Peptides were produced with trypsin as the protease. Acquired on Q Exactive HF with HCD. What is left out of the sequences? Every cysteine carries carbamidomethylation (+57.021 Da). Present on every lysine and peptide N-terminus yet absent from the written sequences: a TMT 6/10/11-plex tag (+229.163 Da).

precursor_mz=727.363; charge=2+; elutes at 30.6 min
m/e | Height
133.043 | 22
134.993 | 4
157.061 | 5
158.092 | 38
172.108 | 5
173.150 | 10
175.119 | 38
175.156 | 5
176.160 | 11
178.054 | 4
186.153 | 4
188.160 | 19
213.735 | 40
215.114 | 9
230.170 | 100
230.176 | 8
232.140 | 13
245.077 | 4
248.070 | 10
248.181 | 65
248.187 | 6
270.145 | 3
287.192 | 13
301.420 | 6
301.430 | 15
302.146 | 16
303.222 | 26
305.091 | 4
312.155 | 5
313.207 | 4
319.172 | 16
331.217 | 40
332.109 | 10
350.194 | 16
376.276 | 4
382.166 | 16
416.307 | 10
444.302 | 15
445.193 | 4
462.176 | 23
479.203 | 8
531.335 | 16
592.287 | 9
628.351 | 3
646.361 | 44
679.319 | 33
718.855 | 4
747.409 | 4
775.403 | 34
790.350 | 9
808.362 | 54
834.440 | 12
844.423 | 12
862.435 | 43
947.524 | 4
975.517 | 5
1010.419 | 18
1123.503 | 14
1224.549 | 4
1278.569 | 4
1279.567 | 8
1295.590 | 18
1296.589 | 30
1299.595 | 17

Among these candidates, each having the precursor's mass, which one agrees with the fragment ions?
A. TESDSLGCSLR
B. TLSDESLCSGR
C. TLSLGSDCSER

B: TLSDESLCSGR. In terms of matched b and y ions, the counts are 5 for A, 16 for B and 6 for C.

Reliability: confident
Identified fragments: C(cam) immonium (133.043); y1-NH3 (158.092); y1 (175.119); y2-NH3 (215.114); tag ion (230.170); y2 (232.140); internal DE (245.077); internal CS (248.070); y3-NH3 (302.146); a1 (303.222); internal CSG (305.091); y3 (319.172); b1 (331.217); internal SDE (332.109); a2 (416.307); b2 (444.302); internal LSDE (445.193); y4-NH3 (462.176); y4 (479.203); b3 (531.335); y5 (592.287); b4-H2O (628.351); b4 (646.361); y6 (679.319); a5 (747.409); b5 (775.403); y7-H2O (790.350); y7 (808.362); a6 (834.440); b6-H2O (844.423); b6 (862.435); a7 (947.524); b7 (975.517); y9 (1010.419); y10 (1123.503)